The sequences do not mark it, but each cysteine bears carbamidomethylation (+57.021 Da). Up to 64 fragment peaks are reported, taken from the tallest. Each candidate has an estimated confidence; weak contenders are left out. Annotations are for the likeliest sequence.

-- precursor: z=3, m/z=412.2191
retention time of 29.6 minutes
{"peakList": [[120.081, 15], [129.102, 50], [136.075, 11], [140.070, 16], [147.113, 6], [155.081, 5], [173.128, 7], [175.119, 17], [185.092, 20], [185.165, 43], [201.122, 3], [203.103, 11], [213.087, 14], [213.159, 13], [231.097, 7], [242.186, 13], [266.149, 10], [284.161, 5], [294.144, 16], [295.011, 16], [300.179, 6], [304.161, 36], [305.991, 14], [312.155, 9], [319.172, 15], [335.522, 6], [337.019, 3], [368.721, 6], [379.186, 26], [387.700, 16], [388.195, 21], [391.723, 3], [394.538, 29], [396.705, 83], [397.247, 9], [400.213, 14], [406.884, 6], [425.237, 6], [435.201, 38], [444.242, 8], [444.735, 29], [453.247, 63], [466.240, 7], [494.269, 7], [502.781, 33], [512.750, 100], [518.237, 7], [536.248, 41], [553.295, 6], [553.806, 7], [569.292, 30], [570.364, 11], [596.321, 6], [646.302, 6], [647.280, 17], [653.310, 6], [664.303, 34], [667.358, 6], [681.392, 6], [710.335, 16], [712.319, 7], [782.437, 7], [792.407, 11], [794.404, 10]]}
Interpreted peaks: 175.119 is y1, 304.161 is y2, 435.201 is y3, 536.248 is y4, 664.303 is y5, 792.407 is y6, 396.705 is y6^2, 453.247 is y7^2, 502.781 is y8^2, 335.522 is y8^3, 231.097 is b2, 518.237 is y4-H2O, 646.302 is y5-H2O, 647.280 is y5-NH3, 387.700 is y6-H2O^2, 388.195 is y6-NH3^2, 444.242 is y7-H2O^2, 444.735 is y7-NH3^2, 494.269 is y8-NH3^2, 213.087 is b2-H2O, 312.155 is b3-H2O, 425.237 is b4-H2O, 681.392 is b6-H2O, 782.437 is b7-H2O, 391.723 is b7-H2O^2, 203.103 is a2, 173.128 is internal TV-CO, 185.165 is internal VI-CO, 201.122 is internal TV, 213.159 is internal VI, 242.186 is internal IK
Suggested sequence: ETVIKQTMER, 0.99
PTMs: none; Formula: C51H91N15O18S; Protein: Translation machinery-associated protein 16 (TMA16, Q96EY4); Taxon: Homo sapiens; Observed mass: 1233.635 Da; Residues whose order the peaks leave open: E1-T2

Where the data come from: The sample was sourced from Homo sapiens. Proteolysis: trypsin. Dissociation method: HCD.